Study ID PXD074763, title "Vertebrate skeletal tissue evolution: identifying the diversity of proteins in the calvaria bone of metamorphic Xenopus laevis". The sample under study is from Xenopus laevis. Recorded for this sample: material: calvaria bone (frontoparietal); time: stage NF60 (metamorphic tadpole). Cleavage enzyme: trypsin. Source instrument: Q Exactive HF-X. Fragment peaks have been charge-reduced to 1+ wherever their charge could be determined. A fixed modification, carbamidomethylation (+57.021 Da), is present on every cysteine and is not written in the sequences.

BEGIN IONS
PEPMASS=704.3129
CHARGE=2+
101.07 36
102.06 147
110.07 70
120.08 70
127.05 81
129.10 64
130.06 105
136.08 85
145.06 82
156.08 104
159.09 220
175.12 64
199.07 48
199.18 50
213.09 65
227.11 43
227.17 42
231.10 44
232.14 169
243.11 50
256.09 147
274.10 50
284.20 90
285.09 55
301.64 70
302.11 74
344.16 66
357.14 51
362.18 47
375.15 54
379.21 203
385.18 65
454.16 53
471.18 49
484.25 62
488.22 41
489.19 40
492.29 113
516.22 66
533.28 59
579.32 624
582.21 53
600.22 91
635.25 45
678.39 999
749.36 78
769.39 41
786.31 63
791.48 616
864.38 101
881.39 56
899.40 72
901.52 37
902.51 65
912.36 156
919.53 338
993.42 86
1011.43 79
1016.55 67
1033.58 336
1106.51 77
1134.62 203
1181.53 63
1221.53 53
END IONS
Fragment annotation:
- imm E, 102.06
- imm F, 120.08
- imm W, 159.09
- y1, 175.12
- b2, 302.11
- y4, 533.28
- y6, 749.36
- y7, 864.38
- y8, 993.42
- y9, 1106.51
- y10, 1221.53
Ranking: {"WDLEDTDFNPR": "90%"}
Mods: none; Precursor error: +0.7 ppm; Intensity explained: 14%; Backbone bonds with an ion: 7 of 10